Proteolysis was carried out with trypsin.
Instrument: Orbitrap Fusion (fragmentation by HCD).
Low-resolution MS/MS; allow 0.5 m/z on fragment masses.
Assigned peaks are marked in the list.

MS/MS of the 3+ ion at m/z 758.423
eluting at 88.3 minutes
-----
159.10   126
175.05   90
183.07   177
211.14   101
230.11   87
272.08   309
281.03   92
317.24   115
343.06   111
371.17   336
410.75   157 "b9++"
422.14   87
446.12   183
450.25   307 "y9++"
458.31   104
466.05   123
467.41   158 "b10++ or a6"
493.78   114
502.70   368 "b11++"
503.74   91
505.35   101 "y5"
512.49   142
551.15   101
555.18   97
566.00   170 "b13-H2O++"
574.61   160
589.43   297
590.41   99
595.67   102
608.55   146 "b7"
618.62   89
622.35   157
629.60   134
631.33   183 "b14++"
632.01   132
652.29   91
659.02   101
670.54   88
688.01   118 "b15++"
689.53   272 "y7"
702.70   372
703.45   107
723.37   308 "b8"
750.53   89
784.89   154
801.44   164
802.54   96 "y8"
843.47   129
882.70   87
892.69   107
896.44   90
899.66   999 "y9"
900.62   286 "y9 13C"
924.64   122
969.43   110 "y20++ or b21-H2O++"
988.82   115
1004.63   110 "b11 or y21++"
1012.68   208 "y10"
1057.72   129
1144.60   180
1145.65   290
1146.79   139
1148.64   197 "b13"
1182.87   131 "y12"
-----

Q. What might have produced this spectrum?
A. {"AGHAGTLDPLASGILPIALGEATK": "99%"}

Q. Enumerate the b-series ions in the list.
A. b7, b8, b9, b11, b13, b14 and b15.